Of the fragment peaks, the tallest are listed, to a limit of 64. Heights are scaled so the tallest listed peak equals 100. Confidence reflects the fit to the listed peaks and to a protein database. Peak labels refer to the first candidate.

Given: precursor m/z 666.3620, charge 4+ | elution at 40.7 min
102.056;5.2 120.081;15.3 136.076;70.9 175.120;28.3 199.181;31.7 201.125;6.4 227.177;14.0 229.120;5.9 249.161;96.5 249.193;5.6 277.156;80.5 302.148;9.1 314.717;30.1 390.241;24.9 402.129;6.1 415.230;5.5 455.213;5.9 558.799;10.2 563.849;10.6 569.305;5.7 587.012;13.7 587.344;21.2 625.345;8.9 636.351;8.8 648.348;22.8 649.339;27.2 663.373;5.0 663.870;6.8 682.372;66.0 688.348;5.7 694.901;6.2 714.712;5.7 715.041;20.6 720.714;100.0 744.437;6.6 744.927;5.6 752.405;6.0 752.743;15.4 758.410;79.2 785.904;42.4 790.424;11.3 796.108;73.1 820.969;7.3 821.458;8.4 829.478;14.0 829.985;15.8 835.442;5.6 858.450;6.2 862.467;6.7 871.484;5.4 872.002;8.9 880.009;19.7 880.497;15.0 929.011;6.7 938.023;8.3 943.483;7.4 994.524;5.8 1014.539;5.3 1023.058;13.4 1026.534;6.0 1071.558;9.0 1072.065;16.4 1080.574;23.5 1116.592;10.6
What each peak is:
| m/z | ion |
|---|---|
| 120.081 | F immonium |
| 136.076 | Y immonium |
| 175.120 | y(1) |
| 199.181 | int LL-CO |
| 201.125 | int LD-CO |
| 227.177 | int LL |
| 229.120 | int LD |
| 249.161 | a(2) |
| 277.156 | b(2) |
| 314.717 | y(5)^2 |
| 390.241 | b(3) |
| 402.129 | int DGND |
| 563.849 | y(9)^2 |
| 587.012 | y(15)^3 |
| 587.344 | y(15)^3+i |
| 625.345 | y(16)^3 |
| 663.373 | y(17)^3 |
| 682.372 | y(18)^3 |
| 694.901 | y(11)^2 |
| 720.714 | y(19)^3 |
| 744.437 | y(12)^2 |
| 758.410 | y(20)^3 |
| 796.108 | y(21)^3 |
| 820.969 | y(14)-NH3^2 |
| 829.478 | y(14)^2 |
| 829.985 | y(14)^2+i |
| 871.484 | y(15)-NH3^2 |
| 880.009 | y(15)^2 |
| 929.011 | y(16)-NH3^2 |
| 1014.539 | y(18)-NH3^2 |
| 1023.058 | y(18)^2 |
| 1071.558 | y(19)-H2O^2 |
| 1072.065 | y(19)-NH3^2 |
| 1080.574 | y(19)^2 |
Interpretation: YLLLDGNDTGLVFDRLNDLALRR
How sure: fairly high, 90%
Modifications: none
Molecular formula: C118H192N34O36
Precursor mass error: -1.9 ppm
Intensity explained: 75%
Backbone bonds with an ion: 13 of 22
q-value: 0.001
Protein match: Endonuclease MutS2 (mutS2, A0A4P6HK61)
Position in protein: 510-532

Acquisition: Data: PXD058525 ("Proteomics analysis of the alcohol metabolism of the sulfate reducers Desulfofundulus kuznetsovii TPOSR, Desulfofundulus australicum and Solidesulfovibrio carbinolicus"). Recorded for this sample: material: cells; genotype: wild type; treatment: electron donor: ethanol; dose: 20 mM; medium: sulfate basal medium with cobalt and vitamin B12; time: mid-exponential phase. Proteolysis was carried out with trypsin. Peptides were fragmented with HCD and the spectra were recorded on Orbitrap Exploris 480.